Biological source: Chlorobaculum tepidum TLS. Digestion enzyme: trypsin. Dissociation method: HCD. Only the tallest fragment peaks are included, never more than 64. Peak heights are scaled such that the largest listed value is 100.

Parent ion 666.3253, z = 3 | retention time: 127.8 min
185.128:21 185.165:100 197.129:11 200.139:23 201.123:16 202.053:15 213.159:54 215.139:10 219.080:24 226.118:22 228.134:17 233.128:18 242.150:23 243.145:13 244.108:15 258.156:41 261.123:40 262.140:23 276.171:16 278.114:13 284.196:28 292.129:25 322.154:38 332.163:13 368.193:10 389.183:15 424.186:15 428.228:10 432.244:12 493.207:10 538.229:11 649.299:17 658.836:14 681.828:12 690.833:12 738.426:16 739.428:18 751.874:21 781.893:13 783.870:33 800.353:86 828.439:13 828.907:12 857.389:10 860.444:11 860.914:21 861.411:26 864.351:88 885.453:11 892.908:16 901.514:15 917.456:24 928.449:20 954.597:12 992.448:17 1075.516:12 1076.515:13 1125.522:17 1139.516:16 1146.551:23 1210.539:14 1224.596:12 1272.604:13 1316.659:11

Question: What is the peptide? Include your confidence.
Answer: VIAM(ox)WGLAFKPNTDDM(ox)R
Certainty: 0.98

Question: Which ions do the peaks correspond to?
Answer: {"185.165": "a2", "213.159": "b2", "242.150": "internal GLA", "258.156": "y2-CH4SO", "284.196": "b3", "322.154": "y2", "332.163": "internal IAM(ox)", "428.228": "internal WGLA", "658.836": "y12-CH4SO^2+", "681.828": "y12-H2O^2+", "690.833": "y12^2+", "751.874": "y13-CH4SO^2+", "783.870": "y13^2+", "800.353": "y7-CH4SO", "857.389": "y14^2+", "860.914": "y15-CH4SO^2+", "861.411": "y15-CH4SO^2+ 13C", "864.351": "y7", "892.908": "y15^2+", "928.449": "y8-CH4SO", "992.448": "y8", "1075.516": "y9-CH4SO", "1076.515": "y9-CH4SO 13C", "1139.516": "y9", "1146.551": "y10-CH4SO", "1316.659": "y12-CH4SO"}

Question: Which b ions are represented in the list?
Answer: b2 and b3.

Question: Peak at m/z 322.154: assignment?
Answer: Ion y2 is the peak at m/z 322.154: the last 2 residues (MR), charge 1+.